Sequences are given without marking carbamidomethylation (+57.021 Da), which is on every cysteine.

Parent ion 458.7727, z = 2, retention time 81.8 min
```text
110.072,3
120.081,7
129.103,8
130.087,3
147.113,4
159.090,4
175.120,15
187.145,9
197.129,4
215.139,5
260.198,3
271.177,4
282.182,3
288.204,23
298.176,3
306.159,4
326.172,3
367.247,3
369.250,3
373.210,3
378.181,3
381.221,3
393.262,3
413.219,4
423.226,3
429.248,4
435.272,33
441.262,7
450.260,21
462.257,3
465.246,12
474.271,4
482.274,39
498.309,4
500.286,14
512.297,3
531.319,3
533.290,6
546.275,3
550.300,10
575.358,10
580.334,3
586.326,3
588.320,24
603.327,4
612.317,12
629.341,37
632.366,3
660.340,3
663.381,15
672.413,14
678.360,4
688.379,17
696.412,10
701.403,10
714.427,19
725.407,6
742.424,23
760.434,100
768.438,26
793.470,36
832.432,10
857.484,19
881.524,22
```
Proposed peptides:
1. RPLDFLR: 0.99
PTMs: none
Elemental formula: C42H69N13O10
Calculated mass: 915.5290 Da
Share of listed intensity explained: 53%
Backbone bonds with an ion: 6 of 6
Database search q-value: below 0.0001
Observed mass: 915.531 Da
Assignments:
* 120.081 = immonium F
* 175.120 = y1
* 271.177 = y2-NH3
* 288.204 = y2
* 326.172 = internal PLD
* 367.247 = b3
* 435.272 = y3
* 450.260 = p-NH3²⁺
* 465.246 = b4-NH3
* 482.274 = b4
* 550.300 = y4
* 586.326 = internal PLDFL
* 612.317 = b5-NH3
* 629.341 = b5
* 663.381 = y5
* 714.427 = a6
* 725.407 = b6-NH3
* 742.424 = b6
* 760.434 = y6

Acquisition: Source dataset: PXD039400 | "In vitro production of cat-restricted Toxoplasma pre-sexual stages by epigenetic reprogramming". Organisms in this study: Homo sapiens and Toxoplasma gondii RH. Sample details: strain: RH AP2XII-1 mAID / AP2XI-2 mAID; material: infected human foreskin fibroblast cells; genotype: AP2XII-1 and AP2XI-2 conditional double knockdown (auxin-inducible degron); treatment: indole-3-acetic acid (AP2 depletion); time: 48 h; medium: DMEM with 10% fetal bovine serum. The proteins were cleaved with trypsin. The instrument used was Q Exactive HF.